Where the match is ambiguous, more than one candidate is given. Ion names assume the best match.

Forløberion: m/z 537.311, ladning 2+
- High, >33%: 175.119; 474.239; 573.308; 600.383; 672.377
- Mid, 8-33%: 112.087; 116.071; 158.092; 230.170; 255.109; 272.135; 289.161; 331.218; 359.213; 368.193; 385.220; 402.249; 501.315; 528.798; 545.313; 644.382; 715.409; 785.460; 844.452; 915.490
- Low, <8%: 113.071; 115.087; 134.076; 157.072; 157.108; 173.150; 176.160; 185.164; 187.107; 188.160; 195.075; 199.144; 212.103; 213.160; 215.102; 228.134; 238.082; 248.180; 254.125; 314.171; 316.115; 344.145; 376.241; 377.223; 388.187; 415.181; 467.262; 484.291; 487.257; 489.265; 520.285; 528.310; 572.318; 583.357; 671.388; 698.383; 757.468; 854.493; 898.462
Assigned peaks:
  175.12 y1 +R
  289.16 y2 +N
  402.25 y3 +L
  501.32 y4 +V
  600.38 y5 +V
  715.41 y6 +D
  359.21 b1 +[TMT6plex]-E
  474.24 b2 +D
  573.31 b3 +V
  672.38 b4 +V
  785.46 b5 +L
  157.11 y1-H2O
  158.09 y1-NH3
  272.14 y2-NH3
  385.22 y3-NH3
  484.29 y4-NH3
  583.36 y5-NH3
  698.38 y6-NH3
  331.22 a1
  545.31 a3
  644.38 a4
  757.47 a5
  528.31 precursor-H2O++
  528.80 precursor-NH3++
  185.16 int(VL-CO)
  187.11 int(DV-CO)
  199.14 int(VV)
  213.16 int(VL)
  215.10 int(DV)
  228.13 int(LN)
  314.17 int(DVV)
  112.09 R-NH3 immonium
  230.17 cleaved tag
Candidate peptides:
#1 [TMT6plex]-EDVVLNR [very high]
PTMs: a TMT 6/10/11-plex tag on the N-terminus
Formula: C43[13C]4H81N12[15N]O15
Explained intensity: 83%
Bond coverage: 6 of 6
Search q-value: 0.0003
Neutral mass: 1072.607 Da
Residues whose order the peaks leave open: none

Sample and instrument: The sample comes from Homo sapiens. Recorded for this sample: material: lysate mix of HEK293, K-562, HepG2 cells and placenta; method: kinobeads pull-down, TMT labelled. Proteins were cut into peptides with trypsin.